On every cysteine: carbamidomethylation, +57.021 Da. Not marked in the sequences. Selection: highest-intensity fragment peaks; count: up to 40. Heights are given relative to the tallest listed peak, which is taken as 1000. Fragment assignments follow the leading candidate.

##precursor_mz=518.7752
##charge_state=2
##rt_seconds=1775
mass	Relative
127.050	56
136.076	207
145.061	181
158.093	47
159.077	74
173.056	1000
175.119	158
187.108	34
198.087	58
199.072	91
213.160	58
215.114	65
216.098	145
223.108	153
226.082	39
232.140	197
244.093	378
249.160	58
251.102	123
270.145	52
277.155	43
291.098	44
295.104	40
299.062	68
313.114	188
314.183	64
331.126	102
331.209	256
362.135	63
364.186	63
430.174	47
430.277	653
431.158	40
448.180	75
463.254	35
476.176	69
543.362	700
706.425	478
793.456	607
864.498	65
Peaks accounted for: [(136.076, "Y immonium"), (145.061, "a2"), (158.093, "y1-NH3"), (159.077, "int AS"), (173.056, "b2"), (175.119, "y1"), (213.160, "int IV"), (215.114, "y2-NH3"), (216.098, "a3"), (223.108, "int SY-CO"), (226.082, "b3-H2O"), (232.140, "y2"), (244.093, "b3"), (249.160, "int YI-CO"), (251.102, "int SY"), (277.155, "int YI"), (313.114, "b4-H2O"), (314.183, "y3-NH3"), (331.126, "b4"), (331.209, "y3"), (364.186, "int SYI"), (430.277, "y4"), (463.254, "int SYIV"), (476.176, "b5-H2O"), (543.362, "y5"), (706.425, "y6"), (793.456, "y7"), (864.498, "y8")]
Match: DGASYIVVGR
Conf.: 0.99
Chemical formula: C45H73N13O15
Precursor mass error: +0.9 ppm
Share of listed intensity explained: 90%
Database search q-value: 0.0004
Observed mass: 1035.536 Da

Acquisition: Digestion enzyme: trypsin. Which instrument and fragmentation? Q Exactive HF and HCD.